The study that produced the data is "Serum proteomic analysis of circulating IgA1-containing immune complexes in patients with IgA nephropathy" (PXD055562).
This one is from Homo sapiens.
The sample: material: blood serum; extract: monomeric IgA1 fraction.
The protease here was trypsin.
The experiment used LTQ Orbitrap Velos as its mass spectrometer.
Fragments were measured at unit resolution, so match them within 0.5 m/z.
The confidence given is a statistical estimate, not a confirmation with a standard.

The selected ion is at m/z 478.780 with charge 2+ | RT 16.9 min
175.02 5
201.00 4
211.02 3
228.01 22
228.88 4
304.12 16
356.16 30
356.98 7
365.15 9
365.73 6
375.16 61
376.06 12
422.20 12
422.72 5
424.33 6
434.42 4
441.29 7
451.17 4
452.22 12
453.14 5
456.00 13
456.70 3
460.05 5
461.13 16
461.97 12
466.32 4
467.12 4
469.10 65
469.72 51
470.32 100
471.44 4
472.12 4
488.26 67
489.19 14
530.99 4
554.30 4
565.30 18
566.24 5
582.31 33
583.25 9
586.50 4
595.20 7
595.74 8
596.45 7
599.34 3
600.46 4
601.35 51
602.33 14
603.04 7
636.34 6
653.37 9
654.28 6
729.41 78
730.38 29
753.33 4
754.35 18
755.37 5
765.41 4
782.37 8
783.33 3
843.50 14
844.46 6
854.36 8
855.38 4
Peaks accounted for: 175.02: y1, 304.12: y2, 375.16: y3, 488.26: y4, 601.35: y5, 729.41: y6, 365.15: y6^2, 843.50: y7, 422.20: y7^2, 228.01: b2, 356.16: b3, 582.31: b5, 653.37: b6, 782.37: b7, 211.02: b2-NH3, 451.17: b4-H2O, 452.22: b4-NH3, 565.30: b5-NH3, 636.34: b6-NH3, 765.41: b7-NH3, 441.29: a4, 554.30: a5, 469.72: parent-H2O^2, 356.98: b3+i, 376.06: y3+i, 489.19: y4+i, 566.24: b5-NH3+i, 583.25: b5+i, 602.33: y5+i, 730.38: y6+i, 783.33: b7+i, 844.46: y7+i
Ranking:
1. INQLLAER (high)
Theoretical neutral mass: 955.5451 Da
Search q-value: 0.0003
Taxon: Homo sapiens
Peptide ends: one end was not made by the enzyme
Order not shown by the fragments: none